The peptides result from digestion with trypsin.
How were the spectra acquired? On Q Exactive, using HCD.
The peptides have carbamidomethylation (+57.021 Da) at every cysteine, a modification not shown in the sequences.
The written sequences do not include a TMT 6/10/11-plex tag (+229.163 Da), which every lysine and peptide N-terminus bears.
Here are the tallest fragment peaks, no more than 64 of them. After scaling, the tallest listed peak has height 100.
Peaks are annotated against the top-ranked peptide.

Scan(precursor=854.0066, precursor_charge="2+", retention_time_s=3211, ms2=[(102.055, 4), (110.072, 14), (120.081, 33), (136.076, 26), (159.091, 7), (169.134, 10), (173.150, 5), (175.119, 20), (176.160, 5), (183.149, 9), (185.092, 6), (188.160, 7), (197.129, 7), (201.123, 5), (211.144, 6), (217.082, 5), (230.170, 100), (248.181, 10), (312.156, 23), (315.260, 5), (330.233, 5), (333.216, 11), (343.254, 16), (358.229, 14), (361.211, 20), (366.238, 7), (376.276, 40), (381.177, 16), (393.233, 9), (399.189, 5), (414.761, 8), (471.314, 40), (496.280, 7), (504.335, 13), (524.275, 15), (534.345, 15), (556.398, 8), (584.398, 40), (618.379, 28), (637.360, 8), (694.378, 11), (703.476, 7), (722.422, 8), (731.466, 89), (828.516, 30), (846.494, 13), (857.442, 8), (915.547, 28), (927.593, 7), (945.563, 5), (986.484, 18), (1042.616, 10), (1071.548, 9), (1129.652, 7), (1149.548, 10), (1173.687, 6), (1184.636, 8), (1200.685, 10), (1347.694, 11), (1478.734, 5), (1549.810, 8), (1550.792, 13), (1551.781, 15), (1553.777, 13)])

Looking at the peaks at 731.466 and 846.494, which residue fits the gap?
The match is aspartate (D): gap 115.028, residue mass 115.027.

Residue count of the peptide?
Its length is 11 residues.

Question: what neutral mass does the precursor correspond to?
Taking the proton mass 1.00728 off the m/z and then multiplying by 2 gives 1705.999 Da.

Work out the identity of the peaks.
y1 +K 376.276 | y3 +GT 534.345 | b1 +Q 358.229 | b2 +L 471.314 | b3 +F 618.379 | b4 +L 731.466 | b5 +D 846.494 | b6 +V 945.563 | a1 330.233 | a4 703.476 | immonium F 120.081 | whole tag 230.170

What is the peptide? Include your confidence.
QLFLDVLDGTK
Estimated probability: 0.99
Probably mixed in: MYLGYEYVTAIR [z=2] - y1 175.119 | b2 524.275 | b3 637.360 | b4 694.378 | y6 722.422 | b5 857.442 | b6 986.484 | y9 1071.548 | b7 1149.548 | y10 1184.636 | y11 1347.694